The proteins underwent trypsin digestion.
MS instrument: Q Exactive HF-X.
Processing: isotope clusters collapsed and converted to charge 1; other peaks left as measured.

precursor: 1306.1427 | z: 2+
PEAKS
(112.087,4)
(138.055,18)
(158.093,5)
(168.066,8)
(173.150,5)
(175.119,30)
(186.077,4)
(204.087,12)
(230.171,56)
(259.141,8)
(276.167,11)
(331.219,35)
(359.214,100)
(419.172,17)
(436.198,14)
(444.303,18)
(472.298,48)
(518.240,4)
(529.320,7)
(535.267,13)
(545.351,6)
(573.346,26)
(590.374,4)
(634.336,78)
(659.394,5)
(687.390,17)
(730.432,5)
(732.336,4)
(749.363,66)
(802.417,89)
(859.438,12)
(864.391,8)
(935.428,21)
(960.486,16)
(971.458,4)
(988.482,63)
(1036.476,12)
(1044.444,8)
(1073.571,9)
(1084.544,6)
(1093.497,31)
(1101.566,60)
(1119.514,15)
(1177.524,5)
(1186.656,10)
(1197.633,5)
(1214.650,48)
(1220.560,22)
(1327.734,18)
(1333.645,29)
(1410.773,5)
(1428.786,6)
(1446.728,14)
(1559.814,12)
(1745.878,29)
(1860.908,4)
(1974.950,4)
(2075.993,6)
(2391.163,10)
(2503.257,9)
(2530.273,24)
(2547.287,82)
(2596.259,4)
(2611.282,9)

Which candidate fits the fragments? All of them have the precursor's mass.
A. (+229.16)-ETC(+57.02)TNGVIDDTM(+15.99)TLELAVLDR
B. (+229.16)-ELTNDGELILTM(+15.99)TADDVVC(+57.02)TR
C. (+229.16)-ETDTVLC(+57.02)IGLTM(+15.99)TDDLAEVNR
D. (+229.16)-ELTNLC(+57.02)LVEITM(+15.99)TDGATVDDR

Candidate B.

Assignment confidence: 99%
Fragment matches:
| m/z | ion |
|---|---|
| 112.087 | R-17 immonium |
| 158.093 | y1-17 |
| 175.119 | y1 |
| 230.171 | tag ion |
| 259.141 | y2-17 |
| 276.167 | y2 |
| 331.219 | a1 |
| 359.214 | b1 |
| 419.172 | y3-17 |
| 436.198 | y3 |
| 444.303 | a2 |
| 472.298 | b2 |
| 518.240 | y4-17 |
| 535.267 | y4 |
| 545.351 | a3 |
| 573.346 | b3 |
| 634.336 | y5 |
| 659.394 | a4 |
| 687.390 | b4 |
| 732.336 | y6-17 |
| 749.363 | y6 |
| 802.417 | b5 |
| 859.438 | b6 |
| 864.391 | y7 |
| 935.428 | y8 |
| 960.486 | a7 |
| 971.458 | b7-17 |
| 988.482 | b7 |
| 1036.476 | y9 |
| 1073.571 | a8 |
| 1084.544 | b8-17 |
| 1101.566 | b8 |
| 1119.514 | y10-64 |
| 1186.656 | a9 |
| 1197.633 | b9-17 |
| 1214.650 | b9 |
| 1220.560 | y11-64 |
| 1327.734 | b10 |
| 1333.645 | y12-64 |
| 1410.773 | b11-18 |
| 1428.786 | b11 |
| 1446.728 | y13-64 |
| 1559.814 | y14-64 |
| 1745.878 | y16-64 |
| 1860.908 | y17-64 |
| 1974.950 | y18-64 |
| 2075.993 | y19-64 |
| 2611.282 | precursor |